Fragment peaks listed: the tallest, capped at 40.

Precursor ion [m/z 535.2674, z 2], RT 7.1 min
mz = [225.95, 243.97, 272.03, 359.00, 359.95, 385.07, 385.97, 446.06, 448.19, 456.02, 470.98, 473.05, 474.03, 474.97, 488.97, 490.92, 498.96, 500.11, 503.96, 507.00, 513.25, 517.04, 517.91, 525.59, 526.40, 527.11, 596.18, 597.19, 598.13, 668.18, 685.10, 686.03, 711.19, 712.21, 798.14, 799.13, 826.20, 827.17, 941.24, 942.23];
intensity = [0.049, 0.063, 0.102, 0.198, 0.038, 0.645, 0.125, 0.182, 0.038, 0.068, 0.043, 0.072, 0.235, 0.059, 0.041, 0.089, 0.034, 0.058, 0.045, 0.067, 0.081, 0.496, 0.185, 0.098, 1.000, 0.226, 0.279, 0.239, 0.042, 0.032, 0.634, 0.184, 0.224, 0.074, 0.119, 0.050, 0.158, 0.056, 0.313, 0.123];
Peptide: EGGDPTLGPAR
Chance of being right: 65%
Observed mass: 1068.520 Da
What each peak is:
513.25,y5
711.19,y7
826.20,y8
243.97,b3
359.00,b4
456.02,b5
596.18,y6-H2O
225.95,b3-H2O
526.40,precursor-H2O^2+
527.11,precursor-NH3^2+
359.95,b4 iso1
712.21,y7 iso1
827.17,y8 iso1

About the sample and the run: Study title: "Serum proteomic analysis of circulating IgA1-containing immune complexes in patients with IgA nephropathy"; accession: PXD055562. Source species: Homo sapiens. Proteins were cut into peptides with trypsin. Mass spectrometer used: LTQ Orbitrap Velos. Low-resolution MS/MS; allow 0.5 m/z on fragment masses.